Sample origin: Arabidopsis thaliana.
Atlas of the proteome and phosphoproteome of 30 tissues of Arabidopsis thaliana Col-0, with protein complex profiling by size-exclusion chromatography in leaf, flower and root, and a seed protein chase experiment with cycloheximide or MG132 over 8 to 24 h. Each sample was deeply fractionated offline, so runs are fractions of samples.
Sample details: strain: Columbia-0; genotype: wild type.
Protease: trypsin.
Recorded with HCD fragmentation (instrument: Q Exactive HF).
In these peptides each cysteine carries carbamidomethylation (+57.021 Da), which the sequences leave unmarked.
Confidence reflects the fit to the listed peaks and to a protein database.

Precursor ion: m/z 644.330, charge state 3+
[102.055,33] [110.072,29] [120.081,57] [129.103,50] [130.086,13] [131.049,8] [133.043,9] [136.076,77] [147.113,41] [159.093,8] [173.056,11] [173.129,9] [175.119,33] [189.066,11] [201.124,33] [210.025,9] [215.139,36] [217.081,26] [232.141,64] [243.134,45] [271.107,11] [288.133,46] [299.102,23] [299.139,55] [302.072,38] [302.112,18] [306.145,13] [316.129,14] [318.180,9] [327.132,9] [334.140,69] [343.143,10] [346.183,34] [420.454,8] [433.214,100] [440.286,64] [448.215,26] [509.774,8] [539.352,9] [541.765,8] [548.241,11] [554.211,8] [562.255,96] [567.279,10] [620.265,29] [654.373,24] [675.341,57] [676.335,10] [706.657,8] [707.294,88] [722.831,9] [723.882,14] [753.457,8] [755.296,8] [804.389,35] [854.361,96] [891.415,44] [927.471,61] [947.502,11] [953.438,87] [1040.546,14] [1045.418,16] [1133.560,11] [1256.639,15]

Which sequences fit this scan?
KVLLNEDDISELESGNR (prob. 0.99)

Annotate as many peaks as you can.
175.119 is y(1) | 346.183 is y(3) | 433.214 is y(4) | 562.255 is y(5) | 675.341 is y(6) | 804.389 is y(7) | 891.415 is y(8) | 927.471 is b(8) | 1040.546 is b(9) | 1256.639 is b(11) | 440.286 is int VLLN | 102.055 is imm(E)